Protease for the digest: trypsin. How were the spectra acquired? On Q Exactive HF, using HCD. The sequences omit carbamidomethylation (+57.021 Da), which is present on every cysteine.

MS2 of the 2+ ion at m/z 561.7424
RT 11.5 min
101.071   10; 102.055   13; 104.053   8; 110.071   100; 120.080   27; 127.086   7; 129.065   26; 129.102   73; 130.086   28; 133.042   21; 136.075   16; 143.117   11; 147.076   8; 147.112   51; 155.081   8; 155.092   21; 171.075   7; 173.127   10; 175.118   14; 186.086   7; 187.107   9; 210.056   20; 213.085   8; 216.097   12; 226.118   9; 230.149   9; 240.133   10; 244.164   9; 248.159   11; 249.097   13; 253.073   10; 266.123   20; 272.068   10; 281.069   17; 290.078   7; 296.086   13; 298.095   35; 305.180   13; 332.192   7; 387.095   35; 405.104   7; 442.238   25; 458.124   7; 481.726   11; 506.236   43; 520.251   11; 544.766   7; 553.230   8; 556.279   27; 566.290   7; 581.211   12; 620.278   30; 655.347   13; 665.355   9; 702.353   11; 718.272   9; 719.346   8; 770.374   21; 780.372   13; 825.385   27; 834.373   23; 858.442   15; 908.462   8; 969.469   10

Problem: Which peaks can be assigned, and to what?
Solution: 147.112 (y1), 248.159 (y2), 305.180 (y3), 566.290 (y5), 665.355 (y6), 825.385 (y7), 481.726 (y8^2), 298.095 (b2), 458.124 (b3), 129.102 (y1-H2O), 130.086 (y1-NH3), 230.149 (y2-H2O), 133.042 (a1), 553.230 (precursor-NH3^2), 110.071 (imm. H), 120.080 (imm. F)

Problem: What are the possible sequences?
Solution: CHCVNFGTK (confidence 99%)